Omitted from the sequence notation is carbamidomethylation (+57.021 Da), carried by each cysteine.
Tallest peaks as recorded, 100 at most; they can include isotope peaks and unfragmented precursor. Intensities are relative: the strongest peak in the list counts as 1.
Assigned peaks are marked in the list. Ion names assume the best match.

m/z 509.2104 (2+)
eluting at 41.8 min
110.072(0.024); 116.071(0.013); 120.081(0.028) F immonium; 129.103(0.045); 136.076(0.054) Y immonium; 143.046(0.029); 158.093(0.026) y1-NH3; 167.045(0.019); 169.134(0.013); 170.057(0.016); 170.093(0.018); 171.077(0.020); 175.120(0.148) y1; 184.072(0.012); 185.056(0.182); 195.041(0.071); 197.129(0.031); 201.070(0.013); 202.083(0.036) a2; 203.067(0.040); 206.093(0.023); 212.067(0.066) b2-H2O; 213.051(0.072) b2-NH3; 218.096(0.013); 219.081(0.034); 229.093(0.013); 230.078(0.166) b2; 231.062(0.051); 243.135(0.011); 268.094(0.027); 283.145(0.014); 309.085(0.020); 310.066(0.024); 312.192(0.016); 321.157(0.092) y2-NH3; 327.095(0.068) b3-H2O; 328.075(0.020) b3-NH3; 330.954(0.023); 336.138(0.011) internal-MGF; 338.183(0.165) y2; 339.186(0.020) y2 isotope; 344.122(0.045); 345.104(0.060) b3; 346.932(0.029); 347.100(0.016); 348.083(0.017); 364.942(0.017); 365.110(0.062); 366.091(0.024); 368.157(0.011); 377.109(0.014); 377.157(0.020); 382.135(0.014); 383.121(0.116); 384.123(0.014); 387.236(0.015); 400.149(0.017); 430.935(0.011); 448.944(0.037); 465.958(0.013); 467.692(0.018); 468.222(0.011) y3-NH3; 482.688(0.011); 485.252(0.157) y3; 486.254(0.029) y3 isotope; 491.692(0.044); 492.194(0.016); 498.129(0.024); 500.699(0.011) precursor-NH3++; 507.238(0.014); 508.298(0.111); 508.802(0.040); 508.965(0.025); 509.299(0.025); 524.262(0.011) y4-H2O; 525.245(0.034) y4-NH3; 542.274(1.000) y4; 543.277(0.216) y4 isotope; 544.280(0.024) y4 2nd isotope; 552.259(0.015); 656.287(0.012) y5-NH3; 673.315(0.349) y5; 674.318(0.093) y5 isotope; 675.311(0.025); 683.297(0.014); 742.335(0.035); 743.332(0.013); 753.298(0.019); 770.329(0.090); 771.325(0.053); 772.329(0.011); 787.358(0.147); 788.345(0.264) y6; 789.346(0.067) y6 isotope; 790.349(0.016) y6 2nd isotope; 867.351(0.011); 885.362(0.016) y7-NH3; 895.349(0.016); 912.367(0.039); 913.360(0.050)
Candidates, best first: {"DNN[+0.9840]MGFYR": "75%", "DN[+0.9840]NMGFYR": "20%"}
From protein: Transforming growth factor beta activator LRRC33 (NRROS, Q86YC3); Protein's organism: Homo sapiens

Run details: Sample from Homo sapiens. The enzyme used for digestion was trypsin. Fragmentation: HCD.